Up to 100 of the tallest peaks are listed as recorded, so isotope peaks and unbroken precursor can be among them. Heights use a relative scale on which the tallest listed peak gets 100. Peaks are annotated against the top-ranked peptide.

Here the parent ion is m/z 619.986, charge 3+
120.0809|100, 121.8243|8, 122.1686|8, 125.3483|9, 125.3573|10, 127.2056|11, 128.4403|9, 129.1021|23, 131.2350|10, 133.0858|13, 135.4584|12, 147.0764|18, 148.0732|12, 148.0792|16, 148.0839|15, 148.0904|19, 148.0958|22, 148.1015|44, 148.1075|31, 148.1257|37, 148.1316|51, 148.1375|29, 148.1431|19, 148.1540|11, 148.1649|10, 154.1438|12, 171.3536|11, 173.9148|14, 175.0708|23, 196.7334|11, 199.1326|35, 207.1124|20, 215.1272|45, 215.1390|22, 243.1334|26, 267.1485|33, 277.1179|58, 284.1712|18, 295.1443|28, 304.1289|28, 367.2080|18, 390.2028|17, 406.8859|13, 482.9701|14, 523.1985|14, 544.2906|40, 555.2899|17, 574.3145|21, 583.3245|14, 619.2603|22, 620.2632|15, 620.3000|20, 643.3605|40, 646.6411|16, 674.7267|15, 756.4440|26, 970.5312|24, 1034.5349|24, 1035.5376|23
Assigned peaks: [(120.08, "imm. F"), (129.10, "y1-H2O"), (147.08, "a2"), (175.07, "b2"), (267.15, "y2-NH3"), (284.17, "y2"), (304.13, "b3-H2O"), (367.21, "y3-CH4SO"), (390.20, "internal-FEL"), (544.29, "y4"), (574.31, "y9^2"), (643.36, "y5"), (756.44, "y6"), (970.53, "y8-CH4SO"), (1034.53, "y8"), (1035.54, "y8 M+1")]
Proposed sequence: SSFFELLDYLVLM(+15.99)HK (very strong, 99%)
PTMs: oxidation on M13 | Formula: C88H132N18O24S | Matched intensity: 36% | Bond coverage: 7 of 14 | Precursor neutral mass: 1856.936 Da

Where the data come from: Digestion protease: trypsin. MS used: Q Exactive.